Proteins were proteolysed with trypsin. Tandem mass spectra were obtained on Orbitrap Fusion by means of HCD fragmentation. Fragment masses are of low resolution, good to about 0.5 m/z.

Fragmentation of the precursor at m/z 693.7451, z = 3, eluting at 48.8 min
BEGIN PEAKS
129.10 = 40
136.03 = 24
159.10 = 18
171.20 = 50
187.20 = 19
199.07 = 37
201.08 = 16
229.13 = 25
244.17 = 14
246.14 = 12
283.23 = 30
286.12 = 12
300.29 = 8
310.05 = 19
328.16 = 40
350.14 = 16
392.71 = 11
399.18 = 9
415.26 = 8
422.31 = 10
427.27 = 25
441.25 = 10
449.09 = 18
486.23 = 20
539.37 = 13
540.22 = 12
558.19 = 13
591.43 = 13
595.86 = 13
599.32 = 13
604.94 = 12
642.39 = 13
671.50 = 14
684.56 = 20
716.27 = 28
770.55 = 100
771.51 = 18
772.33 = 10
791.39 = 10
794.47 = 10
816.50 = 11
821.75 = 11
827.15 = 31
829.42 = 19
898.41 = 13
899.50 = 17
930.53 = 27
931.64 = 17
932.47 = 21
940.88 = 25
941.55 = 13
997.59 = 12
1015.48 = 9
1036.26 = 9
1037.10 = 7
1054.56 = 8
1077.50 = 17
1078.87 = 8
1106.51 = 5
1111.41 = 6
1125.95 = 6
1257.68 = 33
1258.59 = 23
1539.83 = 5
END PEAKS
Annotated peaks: y4 486.23, y5 599.32, y8 898.41, y9 997.59, y11 1257.68, y14 1539.83, y14^2 770.55, y15^2 827.15, y17^2 940.88, b2 199.07, b3 328.16, b4 427.27, b11^2 591.43, y1-H2O 129.10, y12-H2O^2 684.56, b3-H2O 310.05, a2 171.20, a4 399.18, a8 794.47, y5^2 or a3 300.29, immonium Y 136.03, y11 iso1 1258.59
Ranking:
1) VVEVIPGKPYVGLELPNKK [0.99]
PTMs: none | Molecular formula: C98H163N23O26 | Calculated mass: 2078.2140 Da | Precursor neutral mass: 2078.213 Da | Order not shown by the fragments: P6-K8, P9-Y10, G12-E14, P16-K19